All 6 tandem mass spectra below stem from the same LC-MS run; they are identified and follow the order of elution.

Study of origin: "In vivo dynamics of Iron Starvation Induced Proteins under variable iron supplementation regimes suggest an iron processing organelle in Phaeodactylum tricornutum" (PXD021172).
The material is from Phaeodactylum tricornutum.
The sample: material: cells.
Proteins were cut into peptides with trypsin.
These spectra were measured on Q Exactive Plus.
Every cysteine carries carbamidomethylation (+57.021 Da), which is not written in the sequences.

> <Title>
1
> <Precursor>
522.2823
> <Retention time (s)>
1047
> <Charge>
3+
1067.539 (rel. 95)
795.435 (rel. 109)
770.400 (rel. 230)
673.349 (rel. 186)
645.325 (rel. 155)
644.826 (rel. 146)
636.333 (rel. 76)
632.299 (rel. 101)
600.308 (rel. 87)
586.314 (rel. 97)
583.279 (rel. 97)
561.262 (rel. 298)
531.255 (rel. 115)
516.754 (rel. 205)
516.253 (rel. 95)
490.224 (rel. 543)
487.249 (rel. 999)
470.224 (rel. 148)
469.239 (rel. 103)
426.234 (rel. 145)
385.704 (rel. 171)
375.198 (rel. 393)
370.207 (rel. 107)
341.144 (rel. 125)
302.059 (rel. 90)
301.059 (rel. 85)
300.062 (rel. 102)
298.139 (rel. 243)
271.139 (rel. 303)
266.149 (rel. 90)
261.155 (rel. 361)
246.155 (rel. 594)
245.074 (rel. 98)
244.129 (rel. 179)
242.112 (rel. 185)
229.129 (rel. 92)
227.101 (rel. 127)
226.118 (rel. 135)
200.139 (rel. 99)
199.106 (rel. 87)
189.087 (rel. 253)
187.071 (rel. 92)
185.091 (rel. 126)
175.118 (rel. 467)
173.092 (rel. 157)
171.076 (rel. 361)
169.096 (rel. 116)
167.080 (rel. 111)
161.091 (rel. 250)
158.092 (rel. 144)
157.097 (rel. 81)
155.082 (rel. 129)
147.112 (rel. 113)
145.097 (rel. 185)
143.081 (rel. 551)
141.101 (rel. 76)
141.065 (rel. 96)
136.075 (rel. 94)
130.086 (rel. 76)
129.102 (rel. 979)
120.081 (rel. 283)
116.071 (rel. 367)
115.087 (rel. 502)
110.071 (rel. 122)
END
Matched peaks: 147.112 y1 +K, 261.155 y2 +N, 487.249 y4 +PE, 244.129 y4²⁺, 586.314 y5 +V, 673.349 y6 +S, 770.400 y7 +P, 385.704 y7²⁺, 1067.539 y10 +PAE, 143.081 b2 +AA, 271.139 b3 +Q, 370.207 b4 +V, 795.435 b8, 129.102 y1-H2O, 130.086 y1-NH3, 469.239 y4-H2O, 470.224 y4-NH3, 115.087 a2, 298.139 int PAE, 341.144 int PEN, 426.234 int KPAE
Ranking:
* AAQVKPAEPSVPENK - near certain
PTMs: none | Explained intensity: 43% | Bond coverage: 10 of 14 | Source protein: RRM domain-containing protein (PHATRDRAFT_42828, B7FPP7) | Measured neutral mass: 1563.825 Da

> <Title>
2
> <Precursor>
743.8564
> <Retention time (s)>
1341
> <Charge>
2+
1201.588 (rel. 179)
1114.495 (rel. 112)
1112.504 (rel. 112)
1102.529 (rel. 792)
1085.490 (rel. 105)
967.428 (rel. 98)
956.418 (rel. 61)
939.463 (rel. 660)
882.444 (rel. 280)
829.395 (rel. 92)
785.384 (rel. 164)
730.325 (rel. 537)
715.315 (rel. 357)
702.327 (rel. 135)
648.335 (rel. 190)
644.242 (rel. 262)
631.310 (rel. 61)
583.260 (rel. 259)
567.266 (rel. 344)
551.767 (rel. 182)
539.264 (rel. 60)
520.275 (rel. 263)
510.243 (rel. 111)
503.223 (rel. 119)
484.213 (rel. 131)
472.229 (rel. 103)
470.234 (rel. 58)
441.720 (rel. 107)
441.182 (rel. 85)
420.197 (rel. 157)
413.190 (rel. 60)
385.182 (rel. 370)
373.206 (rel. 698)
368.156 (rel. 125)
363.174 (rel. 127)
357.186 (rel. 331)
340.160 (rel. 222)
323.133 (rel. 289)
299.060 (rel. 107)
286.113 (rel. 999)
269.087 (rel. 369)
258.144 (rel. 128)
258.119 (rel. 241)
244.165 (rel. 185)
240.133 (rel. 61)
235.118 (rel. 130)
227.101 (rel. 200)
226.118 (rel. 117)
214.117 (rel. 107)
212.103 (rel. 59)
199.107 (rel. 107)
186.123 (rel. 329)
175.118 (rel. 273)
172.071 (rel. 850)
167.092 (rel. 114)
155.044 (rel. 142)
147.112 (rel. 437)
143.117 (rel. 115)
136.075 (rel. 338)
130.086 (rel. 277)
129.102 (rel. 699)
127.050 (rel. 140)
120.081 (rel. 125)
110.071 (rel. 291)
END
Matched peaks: 147.112 y1 +K, 373.206 y3 +PE, 520.275 y4 +F, 648.335 y5 +Q, 785.384 y6 +H, 882.444 y7 +P, 441.720 y7²⁺, 939.463 y8 +G, 470.234 y8²⁺, 1102.529 y9 +Y, 551.767 y9²⁺, 1201.588 y10 +V, 172.071 b2 +GN, 286.113 b3 +N, 385.182 b4 +V, 702.327 b7 +YGP, 420.197 b8²⁺ +H, 967.428 b9 +Q, 484.213 b9²⁺, 1114.495 b10 +F, 129.102 y1-H2O, 130.086 y1-NH3, 258.144 y2-H2O, 631.310 y5-NH3, 1085.490 y9-NH3, 155.044 b2-NH3, 269.087 b3-NH3, 368.156 b4-NH3, 258.119 a3, 357.186 a4, 186.123 int NV-CO, 199.107 int PE-CO, 214.117 int NV, 227.101 int PE, 235.118 int PH, 363.174 int PHQ, 413.190 int HQF, 510.243 int PHQF, 110.071 Imm-H, 120.081 Imm-F, 136.075 Imm-Y
Ranking:
* GNNVYGPHQFPEK - near certain
PTMs: none | Explained intensity: 73% | Bond coverage: 10 of 12 | Source protein: NAD(P)-binding domain-containing protein (PHATRDRAFT_47152, B7G2N7) | Measured neutral mass: 1485.698 Da

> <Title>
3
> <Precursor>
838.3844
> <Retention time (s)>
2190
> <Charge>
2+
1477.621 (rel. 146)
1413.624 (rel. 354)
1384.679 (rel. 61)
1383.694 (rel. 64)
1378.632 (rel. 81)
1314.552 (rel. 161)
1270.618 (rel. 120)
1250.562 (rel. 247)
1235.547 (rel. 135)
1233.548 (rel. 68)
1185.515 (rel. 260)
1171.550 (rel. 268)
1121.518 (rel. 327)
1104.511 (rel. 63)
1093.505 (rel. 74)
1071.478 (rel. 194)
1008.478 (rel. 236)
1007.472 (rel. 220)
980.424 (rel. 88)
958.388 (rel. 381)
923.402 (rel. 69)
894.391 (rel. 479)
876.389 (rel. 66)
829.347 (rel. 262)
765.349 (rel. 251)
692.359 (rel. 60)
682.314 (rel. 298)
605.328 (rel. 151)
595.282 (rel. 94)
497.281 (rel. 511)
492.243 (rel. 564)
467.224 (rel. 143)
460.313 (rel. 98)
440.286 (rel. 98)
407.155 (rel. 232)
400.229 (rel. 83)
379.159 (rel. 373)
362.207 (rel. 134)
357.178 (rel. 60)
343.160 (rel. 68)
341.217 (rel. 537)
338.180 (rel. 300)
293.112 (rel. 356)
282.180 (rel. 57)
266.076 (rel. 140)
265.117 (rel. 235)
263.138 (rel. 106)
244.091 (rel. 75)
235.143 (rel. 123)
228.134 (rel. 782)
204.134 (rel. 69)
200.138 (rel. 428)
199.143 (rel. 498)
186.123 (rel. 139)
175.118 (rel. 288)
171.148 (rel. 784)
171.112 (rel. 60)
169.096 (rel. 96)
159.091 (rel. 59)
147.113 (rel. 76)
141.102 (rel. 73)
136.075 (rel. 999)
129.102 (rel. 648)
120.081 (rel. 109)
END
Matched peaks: 175.118 y1 +R, 338.180 y2 +Y, 467.224 y3 +E, 595.282 y4 +Q, 682.314 y5 +S, 829.347 y6 +M[Oxidation], 958.388 y7 +E, 1071.478 y8 +L, 1185.515 y9 +N, 1314.552 y10 +E, 1477.621 y11 +Y, 199.143 b2 +VV, 362.207 b3 +Y, 765.349 y6-CH4SO, 894.391 y7-CH4SO, 1007.472 y8-CH4SO, 1121.518 y9-CH4SO, 1250.562 y10-CH4SO, 1413.624 y11-CH4SO, 171.148 a2, 357.178 int ENL, 407.155 int YEN, 136.075 Imm-Y, 1008.478 y8-CH4SO isotope
Ranking:
* VVYENLEM[Oxidation]SQEYR - near certain
PTMs: oxidation on M8 | Explained intensity: 50% | Bond coverage: 11 of 12 | Source protein: NADH dehydrogenase subunit 9-ribosomal protein S14 fusion protein (nad9-rps14, A0A6G7IVZ7) | Measured neutral mass: 1674.754 Da

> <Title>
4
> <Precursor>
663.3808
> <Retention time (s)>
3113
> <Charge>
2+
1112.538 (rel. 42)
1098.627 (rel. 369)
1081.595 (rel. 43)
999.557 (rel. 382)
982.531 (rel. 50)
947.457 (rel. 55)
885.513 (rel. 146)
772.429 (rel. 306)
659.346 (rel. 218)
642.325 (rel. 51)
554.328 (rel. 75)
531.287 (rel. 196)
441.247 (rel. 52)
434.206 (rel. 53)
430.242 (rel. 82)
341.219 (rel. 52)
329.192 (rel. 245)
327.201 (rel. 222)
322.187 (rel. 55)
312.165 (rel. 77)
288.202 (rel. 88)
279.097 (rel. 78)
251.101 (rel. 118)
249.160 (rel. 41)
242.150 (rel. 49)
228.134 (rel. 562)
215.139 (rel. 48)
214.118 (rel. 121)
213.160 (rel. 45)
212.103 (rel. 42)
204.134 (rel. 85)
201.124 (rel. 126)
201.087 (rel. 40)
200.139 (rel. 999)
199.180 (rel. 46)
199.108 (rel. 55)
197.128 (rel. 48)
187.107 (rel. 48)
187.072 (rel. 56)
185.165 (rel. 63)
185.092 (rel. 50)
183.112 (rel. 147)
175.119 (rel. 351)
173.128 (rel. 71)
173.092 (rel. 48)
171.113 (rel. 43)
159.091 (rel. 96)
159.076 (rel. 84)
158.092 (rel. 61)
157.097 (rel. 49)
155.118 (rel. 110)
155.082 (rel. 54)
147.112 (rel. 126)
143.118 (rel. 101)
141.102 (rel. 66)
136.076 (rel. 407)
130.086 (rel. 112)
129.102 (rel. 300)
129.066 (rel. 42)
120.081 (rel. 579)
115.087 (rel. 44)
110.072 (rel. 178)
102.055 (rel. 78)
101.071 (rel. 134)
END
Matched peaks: 175.119 y1 +R, 329.192 y3 +PG, 430.242 y4 +T, 531.287 y5 +T, 659.346 y6 +Q, 772.429 y7 +L, 885.513 y8 +L, 999.557 y9 +N, 1098.627 y10 +V, 228.134 b2 +NI, 327.201 b3 +V, 441.247 b4 +N, 554.328 b5 +L, 158.092 y1-NH3, 312.165 y3-NH3, 642.325 y6-NH3, 982.531 y9-NH3, 1081.595 y10-NH3, 200.139 a2, 155.082 int PG, 171.113 int TP-CO, 185.165 int IV-CO, 199.108 int TP, 213.160 int IV, 214.118 int VN, 242.150 int LQ, 341.219 int NLL, 101.071 Imm-Q
Ranking:
* NIVNLLQTTPGR - near certain
PTMs: none | Explained intensity: 58% | Bond coverage: 9 of 11 | Measured neutral mass: 1324.747 Da

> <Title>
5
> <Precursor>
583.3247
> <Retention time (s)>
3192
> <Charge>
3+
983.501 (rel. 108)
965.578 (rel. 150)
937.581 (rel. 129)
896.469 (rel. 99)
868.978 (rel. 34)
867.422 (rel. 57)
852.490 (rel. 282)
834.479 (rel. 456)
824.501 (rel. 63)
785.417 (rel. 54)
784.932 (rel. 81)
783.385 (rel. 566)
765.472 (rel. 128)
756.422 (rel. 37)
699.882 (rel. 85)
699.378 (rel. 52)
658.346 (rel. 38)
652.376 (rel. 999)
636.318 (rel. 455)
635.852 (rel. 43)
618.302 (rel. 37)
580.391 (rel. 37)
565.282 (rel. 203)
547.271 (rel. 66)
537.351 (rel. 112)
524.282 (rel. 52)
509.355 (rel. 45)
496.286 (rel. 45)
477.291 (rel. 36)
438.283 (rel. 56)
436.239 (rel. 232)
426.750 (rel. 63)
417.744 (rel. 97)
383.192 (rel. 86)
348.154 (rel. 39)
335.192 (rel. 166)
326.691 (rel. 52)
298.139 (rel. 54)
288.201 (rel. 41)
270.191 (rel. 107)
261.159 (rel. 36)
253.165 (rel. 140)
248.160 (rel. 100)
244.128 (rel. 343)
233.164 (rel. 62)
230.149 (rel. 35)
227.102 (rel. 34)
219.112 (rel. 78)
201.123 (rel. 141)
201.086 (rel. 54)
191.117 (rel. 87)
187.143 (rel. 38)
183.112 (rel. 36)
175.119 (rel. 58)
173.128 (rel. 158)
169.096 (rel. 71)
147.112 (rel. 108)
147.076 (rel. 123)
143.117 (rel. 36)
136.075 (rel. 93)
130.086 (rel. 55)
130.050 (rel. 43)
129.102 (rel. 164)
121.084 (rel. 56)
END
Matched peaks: 147.112 y1 +K, 248.160 y2 +T, 335.192 y3 +S, 436.239 y4 +T, 565.282 y5 +E, 636.318 y6 +A, 783.385 y7 +F, 896.469 y8 +L, 983.501 y9 +S, 270.191 b2 +LR, 438.283 b4 +PA, 537.351 b5 +V, 652.376 b6 +D, 326.691 b6²⁺, 852.490 b8 +IS, 426.750 b8²⁺, 965.578 b9 +L, 129.102 y1-H2O, 130.086 y1-NH3, 230.149 y2-H2O, 547.271 y5-H2O, 618.302 y6-H2O, 383.192 y7-H2O²⁺, 253.165 b2-NH3, 175.119 b3-H2O²⁺, 834.479 b8-H2O, 417.744 b8-H2O²⁺, 509.355 a5, 824.501 a8, 937.581 a9, 169.096 int PA, 173.128 int IS-CO, 183.112 int IS-H2O, 191.117 int FA-CO, 201.086 int AE, 201.123 int IS, 219.112 int FA, 233.164 int LF-CO, 261.159 int LF, 348.154 int FAE
Ranking:
* LRPAVDISLFAETSTK - near certain
PTMs: none | Explained intensity: 79% | Bond coverage: 13 of 15 | Measured neutral mass: 1746.952 Da

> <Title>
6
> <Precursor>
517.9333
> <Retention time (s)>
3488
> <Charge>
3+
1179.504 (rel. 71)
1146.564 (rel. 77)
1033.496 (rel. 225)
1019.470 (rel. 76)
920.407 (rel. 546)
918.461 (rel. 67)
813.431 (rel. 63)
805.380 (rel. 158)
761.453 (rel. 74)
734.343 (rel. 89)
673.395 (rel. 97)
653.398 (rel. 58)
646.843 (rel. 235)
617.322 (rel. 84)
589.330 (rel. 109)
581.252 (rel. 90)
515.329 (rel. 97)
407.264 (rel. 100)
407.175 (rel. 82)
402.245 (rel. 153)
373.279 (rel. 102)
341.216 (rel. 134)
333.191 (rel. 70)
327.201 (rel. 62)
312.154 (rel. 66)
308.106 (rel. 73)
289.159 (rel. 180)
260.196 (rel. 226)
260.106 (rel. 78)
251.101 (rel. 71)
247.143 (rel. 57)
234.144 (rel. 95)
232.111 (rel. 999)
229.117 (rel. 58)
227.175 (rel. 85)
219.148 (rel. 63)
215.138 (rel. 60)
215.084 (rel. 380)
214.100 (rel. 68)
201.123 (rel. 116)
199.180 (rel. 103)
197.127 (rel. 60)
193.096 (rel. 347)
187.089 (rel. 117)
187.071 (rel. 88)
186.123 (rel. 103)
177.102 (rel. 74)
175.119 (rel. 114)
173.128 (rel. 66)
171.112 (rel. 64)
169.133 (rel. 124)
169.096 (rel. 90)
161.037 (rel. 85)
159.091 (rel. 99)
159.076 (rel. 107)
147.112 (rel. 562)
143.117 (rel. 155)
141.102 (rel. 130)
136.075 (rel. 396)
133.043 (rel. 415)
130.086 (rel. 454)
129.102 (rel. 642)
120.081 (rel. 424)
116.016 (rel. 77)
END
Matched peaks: 147.112 y1 +K, 260.196 y2 +L, 373.279 y3 +L, 589.330 y10²⁺, 646.843 y11²⁺ +D, 260.106 b2 +CV, 1179.504 b10, 129.102 y1-H2O, 130.086 y1-NH3, 581.252 b10-H2O²⁺, 133.043 a1, 232.111 a2, 120.081 Imm-F
Ranking:
* CVDASDRFLDLLK - very likely
PTMs: only the fixed ones | Explained intensity: 42% | Bond coverage: 5 of 12 | Source protein: GMP synthase [glutamine-hydrolyzing] (PHATRDRAFT_27735, B7G0I5) | Measured neutral mass: 1550.778 Da